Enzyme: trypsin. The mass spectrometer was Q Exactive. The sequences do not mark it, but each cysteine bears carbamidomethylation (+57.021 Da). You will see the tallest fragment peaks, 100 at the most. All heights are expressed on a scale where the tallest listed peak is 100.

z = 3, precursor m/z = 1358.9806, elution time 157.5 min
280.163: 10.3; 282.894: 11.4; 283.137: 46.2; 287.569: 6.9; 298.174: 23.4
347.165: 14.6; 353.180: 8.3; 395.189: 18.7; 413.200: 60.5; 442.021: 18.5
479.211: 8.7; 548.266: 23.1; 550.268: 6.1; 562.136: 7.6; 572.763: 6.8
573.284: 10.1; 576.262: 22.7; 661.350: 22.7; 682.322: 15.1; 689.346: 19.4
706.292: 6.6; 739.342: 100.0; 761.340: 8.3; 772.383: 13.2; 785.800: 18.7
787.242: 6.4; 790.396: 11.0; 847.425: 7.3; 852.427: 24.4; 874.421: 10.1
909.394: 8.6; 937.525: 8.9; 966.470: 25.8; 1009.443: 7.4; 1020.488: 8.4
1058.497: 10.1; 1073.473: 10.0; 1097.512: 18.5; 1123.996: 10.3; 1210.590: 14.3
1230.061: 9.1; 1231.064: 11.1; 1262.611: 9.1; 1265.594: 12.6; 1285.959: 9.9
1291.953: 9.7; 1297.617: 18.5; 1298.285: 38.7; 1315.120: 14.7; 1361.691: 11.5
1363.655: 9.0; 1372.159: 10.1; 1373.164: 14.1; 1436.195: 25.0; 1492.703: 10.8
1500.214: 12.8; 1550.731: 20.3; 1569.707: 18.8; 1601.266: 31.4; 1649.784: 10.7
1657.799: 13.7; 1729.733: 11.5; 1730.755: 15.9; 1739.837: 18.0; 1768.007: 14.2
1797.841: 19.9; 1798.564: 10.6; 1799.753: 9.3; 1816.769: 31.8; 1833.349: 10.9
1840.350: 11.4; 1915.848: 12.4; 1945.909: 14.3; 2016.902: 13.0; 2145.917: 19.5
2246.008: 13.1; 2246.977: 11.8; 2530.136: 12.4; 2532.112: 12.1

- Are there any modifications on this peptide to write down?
  No reportable modification.

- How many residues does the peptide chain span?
  38 amino acid residues.

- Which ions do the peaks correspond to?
  280.163 (internal PLS-H2O), 283.137 (b3), 298.174 (internal PLS), 347.165 (y3), 413.200 (internal PLSD), 479.211 (internal LSDY), 576.262 (internal PLSDY), 682.322 (y6), 689.346 (internal PLSDYL), 739.342 (y7), 761.340 (b7), 852.427 (y8), 874.421 (b8), 966.470 (y9), 1058.497 (b10-H2O), 1073.473 (y20++), 1097.512 (y10), 1210.590 (y11), 1230.061 (y23++), 1265.594 (y24++), 1315.120 (y25++), 1500.214 (y28++), 1550.731 (y29++), 1569.707 (y15), 1601.266 (y30++), 1657.799 (y31++), 1729.733 (y16), 1799.753 (y17-NH3), 1816.769 (y17), 1840.350 (y34++), 1915.848 (y18), 2016.902 (y19), 2145.917 (y20), 2530.136 (y24)

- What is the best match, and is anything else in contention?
  NAPLSDYLTTEQLVATLVETVSCGGNMLMNIGPTHDGR
Est. probability: 0.90